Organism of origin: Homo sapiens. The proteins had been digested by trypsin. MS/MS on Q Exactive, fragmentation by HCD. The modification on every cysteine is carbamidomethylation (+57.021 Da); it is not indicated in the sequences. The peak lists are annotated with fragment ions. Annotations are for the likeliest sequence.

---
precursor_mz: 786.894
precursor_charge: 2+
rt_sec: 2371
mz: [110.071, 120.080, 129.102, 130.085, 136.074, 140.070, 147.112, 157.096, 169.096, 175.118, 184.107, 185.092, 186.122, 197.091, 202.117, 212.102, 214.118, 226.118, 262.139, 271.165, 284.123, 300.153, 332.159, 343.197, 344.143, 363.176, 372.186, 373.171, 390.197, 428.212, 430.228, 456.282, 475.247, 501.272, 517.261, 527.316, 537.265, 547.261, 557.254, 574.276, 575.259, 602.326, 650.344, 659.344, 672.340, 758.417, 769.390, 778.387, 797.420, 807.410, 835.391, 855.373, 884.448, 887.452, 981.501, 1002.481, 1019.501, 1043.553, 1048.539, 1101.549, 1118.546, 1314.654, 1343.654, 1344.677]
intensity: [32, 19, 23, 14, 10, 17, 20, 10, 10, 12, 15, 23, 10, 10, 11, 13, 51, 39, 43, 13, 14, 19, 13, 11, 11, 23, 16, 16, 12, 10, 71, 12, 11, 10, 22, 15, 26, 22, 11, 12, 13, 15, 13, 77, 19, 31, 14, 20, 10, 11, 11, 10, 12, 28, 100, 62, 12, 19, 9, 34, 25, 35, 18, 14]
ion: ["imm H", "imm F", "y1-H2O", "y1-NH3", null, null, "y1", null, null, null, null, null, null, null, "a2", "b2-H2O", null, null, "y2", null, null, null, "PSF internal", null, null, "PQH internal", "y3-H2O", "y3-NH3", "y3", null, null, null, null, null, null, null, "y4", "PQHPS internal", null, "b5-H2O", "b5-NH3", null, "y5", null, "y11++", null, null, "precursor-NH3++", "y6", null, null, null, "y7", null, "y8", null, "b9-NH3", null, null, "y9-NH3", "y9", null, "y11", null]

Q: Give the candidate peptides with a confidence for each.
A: QTPQHPSFLFQDK
Confidence in the match: 0.99